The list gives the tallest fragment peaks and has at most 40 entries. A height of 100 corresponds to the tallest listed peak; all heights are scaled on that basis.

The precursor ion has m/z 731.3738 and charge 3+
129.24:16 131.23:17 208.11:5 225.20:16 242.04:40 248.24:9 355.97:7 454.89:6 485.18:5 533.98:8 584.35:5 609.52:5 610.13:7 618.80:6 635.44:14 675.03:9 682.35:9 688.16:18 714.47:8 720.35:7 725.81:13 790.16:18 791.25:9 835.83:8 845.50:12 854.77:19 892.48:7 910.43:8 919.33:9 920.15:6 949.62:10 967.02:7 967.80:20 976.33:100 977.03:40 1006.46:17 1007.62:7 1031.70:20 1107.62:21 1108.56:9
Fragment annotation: y2 = 248.24 | y6 = 635.44 | y9 = 892.48 | y10 = 949.62 | y11 = 1006.46 | y12 = 1107.62 | y13(2+) = 618.80 | y14(2+) = 675.03 | y16(2+) = 790.16 | y17(2+) = 854.77 | y18(2+) = 919.33 | y19(2+) = 976.33 | b2 = 242.04 | b4 = 485.18 | y1-H2O = 129.24 | y13-H2O(2+) = 609.52 | y17-H2O(2+) = 845.50 | y19-H2O(2+) = 967.02 | b2-NH3 = 225.20 | p-H2O(3+) = 725.81 | y11+i = 1007.62 | y12+i = 1108.56
Best candidate: LQNEETELKTGGGTVTSAQTK
Match probability: 0.99
Modified residues: none
Chemical formula: C90H154N26O37
Precursor error: +1.3 ppm
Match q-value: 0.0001
From protein: RNA polymerase sigma factor RpoD (rpoD, A0A2N9AYB8)
Residues the ladder does not order: L1-Q2, T6-E7, G13-V15, T16-Q19, T20-K21

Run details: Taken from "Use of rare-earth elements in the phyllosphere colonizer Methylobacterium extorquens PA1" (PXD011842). The sample analysed here came from Methylorubrum extorquens PA1. Conditions of this sample: strain: PA1; material: bacterial cells; setting: in planta (Arabidopsis thaliana phyllosphere). The proteins underwent trypsin digestion. Precursors were fragmented using HCD; instrument: Orbitrap Fusion. Low-resolution MS/MS; allow 0.5 m/z on fragment masses.